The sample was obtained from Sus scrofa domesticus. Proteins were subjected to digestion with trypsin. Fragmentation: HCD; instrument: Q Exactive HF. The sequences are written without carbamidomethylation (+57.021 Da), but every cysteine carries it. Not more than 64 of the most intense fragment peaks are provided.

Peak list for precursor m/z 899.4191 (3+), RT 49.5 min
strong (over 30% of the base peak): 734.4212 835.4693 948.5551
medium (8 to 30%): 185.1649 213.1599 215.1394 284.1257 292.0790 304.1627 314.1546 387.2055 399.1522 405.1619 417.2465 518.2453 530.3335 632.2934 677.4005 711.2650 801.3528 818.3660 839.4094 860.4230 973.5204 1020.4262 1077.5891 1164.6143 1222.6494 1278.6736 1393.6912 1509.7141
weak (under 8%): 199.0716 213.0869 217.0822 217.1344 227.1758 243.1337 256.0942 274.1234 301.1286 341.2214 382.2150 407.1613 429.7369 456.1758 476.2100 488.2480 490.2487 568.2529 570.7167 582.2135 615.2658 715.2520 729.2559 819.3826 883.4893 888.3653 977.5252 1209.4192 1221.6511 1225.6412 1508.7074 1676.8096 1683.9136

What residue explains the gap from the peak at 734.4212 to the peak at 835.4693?
Peak-to-peak difference 101.0481; matches threonine (T), residue mass 101.0477.

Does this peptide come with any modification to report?
No, none to report.

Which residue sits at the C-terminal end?
The residue is arginine (R).

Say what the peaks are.
mz,ion
304.1627,y2 +ER
417.2465,y3 +I
530.3335,y4 +I
677.4005,y5 +F
734.4212,y6 +G
835.4693,y7 +T
948.5551,y8 +I
1077.5891,y9 +E
1164.6143,y10 +S
1221.6511,y11 +G
1278.6736,y12 +G
1393.6912,y13 +D
1508.7074,y14 +D
1676.8096,y16 +PA
292.0790,b2 +MC
405.1619,b3 +L
518.2453,b4 +L
632.2934,b5 +N
818.3660,b6 +W
1020.4262,b8 +SD
615.2658,b5-NH3
801.3528,b6-NH3
888.3653,b7-NH3
490.2487,a4
199.0716,int(SE-H2O)
213.0869,int(DP)
215.1394,int(IT)
217.0822,int(SE)
227.1758,int(LL)
243.1337,int(EI)
274.1234,int(CL)
284.1257,int(DPA)
301.1286,int(NW)
341.2214,int(LLN)
387.2055,int(CLL)
399.1522,int(DPAD)
456.1758,int(PADDG)
1222.6494,y11 isotope
1509.7141,y14 isotope

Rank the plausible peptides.
MCLLNWSDPADDGGSEITGFIIER (confidence 99%)

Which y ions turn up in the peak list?
y2, y3, y4, y5, y6, y7, y8, y9, y10, y11, y12, y13, y14 and y16.